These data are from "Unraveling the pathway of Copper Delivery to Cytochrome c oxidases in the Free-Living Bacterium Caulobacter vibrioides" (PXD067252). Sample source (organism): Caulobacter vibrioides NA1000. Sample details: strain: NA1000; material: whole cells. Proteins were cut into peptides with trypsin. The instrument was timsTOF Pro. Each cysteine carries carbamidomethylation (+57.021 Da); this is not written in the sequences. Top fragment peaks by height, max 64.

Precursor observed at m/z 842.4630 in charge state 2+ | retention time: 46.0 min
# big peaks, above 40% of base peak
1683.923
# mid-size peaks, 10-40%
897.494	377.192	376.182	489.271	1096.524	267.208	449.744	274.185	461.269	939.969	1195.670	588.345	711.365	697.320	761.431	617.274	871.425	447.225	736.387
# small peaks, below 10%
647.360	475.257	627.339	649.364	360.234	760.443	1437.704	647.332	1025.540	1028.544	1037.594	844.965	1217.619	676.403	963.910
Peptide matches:
  LVFEVAQHLGQSTVR	0.99
Formula: C75H122N22O22
Precursor error: +0.6 ppm
Intensity explained: 53%
Source protein: ATP synthase subunit beta (atpD, Q9A2V9)
Organism: Caulobacter vibrioides
Ions assigned:
* 274.185 = y(2)
* 360.234 = b(3)
* 447.225 = internal FEVA
* 475.257 = internal VFEV
* 489.271 = b(4)
* 588.345 = b(5)
* 647.360 = y(6)
* 736.387 = y(13)++
* 760.443 = y(7)
* 897.494 = y(8)
* 1025.540 = y(9)
* 1037.594 = b(9)
* 1195.670 = y(11)
* 1683.923 = precursor